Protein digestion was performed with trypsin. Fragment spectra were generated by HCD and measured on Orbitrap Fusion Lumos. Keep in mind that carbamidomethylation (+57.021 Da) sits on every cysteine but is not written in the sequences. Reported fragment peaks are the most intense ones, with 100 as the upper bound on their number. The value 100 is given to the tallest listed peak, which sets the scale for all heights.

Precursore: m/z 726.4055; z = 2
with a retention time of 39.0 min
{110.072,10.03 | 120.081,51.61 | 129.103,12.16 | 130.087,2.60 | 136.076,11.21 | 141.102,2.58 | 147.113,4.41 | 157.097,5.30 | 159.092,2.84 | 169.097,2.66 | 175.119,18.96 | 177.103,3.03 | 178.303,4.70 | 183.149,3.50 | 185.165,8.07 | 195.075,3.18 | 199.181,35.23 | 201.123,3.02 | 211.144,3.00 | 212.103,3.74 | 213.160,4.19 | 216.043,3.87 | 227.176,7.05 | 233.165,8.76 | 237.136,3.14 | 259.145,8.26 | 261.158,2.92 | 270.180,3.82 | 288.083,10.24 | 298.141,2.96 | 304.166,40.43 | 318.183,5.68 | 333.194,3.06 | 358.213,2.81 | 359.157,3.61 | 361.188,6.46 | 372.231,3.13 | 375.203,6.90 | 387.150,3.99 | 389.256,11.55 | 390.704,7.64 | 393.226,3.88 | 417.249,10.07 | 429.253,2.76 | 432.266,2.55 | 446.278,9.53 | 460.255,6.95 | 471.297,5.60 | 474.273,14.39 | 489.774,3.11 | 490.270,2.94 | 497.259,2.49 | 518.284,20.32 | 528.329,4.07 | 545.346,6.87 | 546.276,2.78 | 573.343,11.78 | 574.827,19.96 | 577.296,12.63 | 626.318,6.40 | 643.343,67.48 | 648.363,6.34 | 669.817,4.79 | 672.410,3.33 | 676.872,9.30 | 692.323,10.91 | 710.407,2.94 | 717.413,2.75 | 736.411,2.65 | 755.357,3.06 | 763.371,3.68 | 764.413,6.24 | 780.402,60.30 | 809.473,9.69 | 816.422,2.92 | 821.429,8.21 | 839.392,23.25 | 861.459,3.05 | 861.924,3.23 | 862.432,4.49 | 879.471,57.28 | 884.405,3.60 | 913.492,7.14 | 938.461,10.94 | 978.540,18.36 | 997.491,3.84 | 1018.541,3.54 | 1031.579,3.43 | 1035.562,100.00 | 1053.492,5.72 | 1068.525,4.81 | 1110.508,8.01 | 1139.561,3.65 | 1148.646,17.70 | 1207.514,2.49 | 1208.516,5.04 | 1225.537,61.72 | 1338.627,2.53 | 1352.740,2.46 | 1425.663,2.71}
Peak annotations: y1 +R at 175.119 | y5 at 643.343 | y6 +H at 780.402 | y6(2+) at 390.704 | y7 +V at 879.471 | y8 +V at 978.540 | y8(2+) at 489.774 | y11(2+) +FIG at 648.363 | y12 +G at 1352.740 | y12(2+) at 676.872 | b2 +VG at 157.097 | b3 +F at 304.166 | b4 +I at 417.249 | b5 +G at 474.273 | b6 +V at 573.343 | b7 +V at 672.410 | b8 +H at 809.473 | b10 +PE at 1035.562 | b10(2+) at 518.284 | b11 +L at 1148.646 | b11(2+) at 574.827 | y5-NH3 at 626.318 | y6-NH3 at 763.371 | y7-H2O at 861.459 | y9-NH3 at 1018.541 | a2 at 129.103 | a4 at 389.256 | a5 at 446.278 | a6 at 545.346 | VH internal at 237.136 | IGV internal at 270.180 | GFI internal at 318.183 | GFIG internal at 375.203 | GVVH internal at 393.226 | immonium H at 110.072 | immonium F at 120.081
Peptide matches: {"VGFIGVVHPELER": "very strong"}
Calculated mass: 1450.7932 Da | Residues the ladder does not order: P9-E10